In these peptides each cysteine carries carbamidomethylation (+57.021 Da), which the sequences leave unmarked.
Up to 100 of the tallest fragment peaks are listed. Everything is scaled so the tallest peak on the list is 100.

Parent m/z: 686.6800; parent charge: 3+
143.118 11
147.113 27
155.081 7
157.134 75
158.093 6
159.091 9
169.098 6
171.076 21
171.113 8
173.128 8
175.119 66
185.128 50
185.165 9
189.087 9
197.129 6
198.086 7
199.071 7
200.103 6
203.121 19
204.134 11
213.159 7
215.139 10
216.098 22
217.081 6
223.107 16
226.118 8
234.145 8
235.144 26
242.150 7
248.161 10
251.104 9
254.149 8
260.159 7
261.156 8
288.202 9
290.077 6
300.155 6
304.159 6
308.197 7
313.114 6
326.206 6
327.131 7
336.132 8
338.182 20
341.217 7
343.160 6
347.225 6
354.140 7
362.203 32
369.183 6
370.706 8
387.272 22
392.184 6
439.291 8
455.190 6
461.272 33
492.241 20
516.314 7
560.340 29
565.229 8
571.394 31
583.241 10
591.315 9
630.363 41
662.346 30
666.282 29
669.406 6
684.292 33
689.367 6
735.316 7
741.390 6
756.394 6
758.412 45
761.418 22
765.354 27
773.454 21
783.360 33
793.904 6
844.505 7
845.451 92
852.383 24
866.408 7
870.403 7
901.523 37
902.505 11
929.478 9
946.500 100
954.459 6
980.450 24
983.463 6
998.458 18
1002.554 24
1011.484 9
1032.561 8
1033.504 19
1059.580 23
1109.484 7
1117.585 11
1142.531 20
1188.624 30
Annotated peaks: y1 +R 175.119; y2 +L 288.202; y3 +V 387.272; y4 +E 516.314; y5 +N 630.363; y6 +Q 758.412; y7 +S 845.451; y8 +T 946.500; y9 +L 1059.580; b2 +SE 217.081; b3 +H 354.140; b4 +T 455.190; b5 +Q 583.241; b6 +T 684.292; b7 +V 783.360; b7^2 392.184; b8 +S 870.403; b9 +Q 998.458; y1-NH3 158.093; y6-NH3 741.390; y6-H2O^2 370.706; y8-NH3 929.478; b2-H2O 199.071; b3-H2O 336.132; b5-H2O 565.229; b6-H2O 666.282; b7-H2O 765.354; b8-H2O 852.383; b9-H2O 980.450; a2 189.087; internal VL-CO 185.165; internal LT-H2O 197.129; internal SQ-H2O 198.086; internal VL 213.159; internal LT 215.139; internal SQ 216.098; internal QL 242.150; internal NEV 343.160
First choice: SEHTQTVSQLTSQNEVLR picked at isotope +1, fairly confident
Molecular formula: C84H141N27O33
Explained intensity: 46%
Bond coverage: 16 of 17
From protein: GRIP and coiled-coil domain-containing protein 2 (GCC2, Q8IWJ2)
Protein positions: 1423-1440
Protein's organism: Homo sapiens
Order not shown by the fragments: S1-E2

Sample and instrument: Sample from Homo sapiens. Sample details: material: colon mucosa biopsy (sigmoid); clinical group: healthy control; method: nanoLC C18, Q Exactive Plus, positive DDA, label-free. The digestion used trypsin. Ions fragmented via HCD.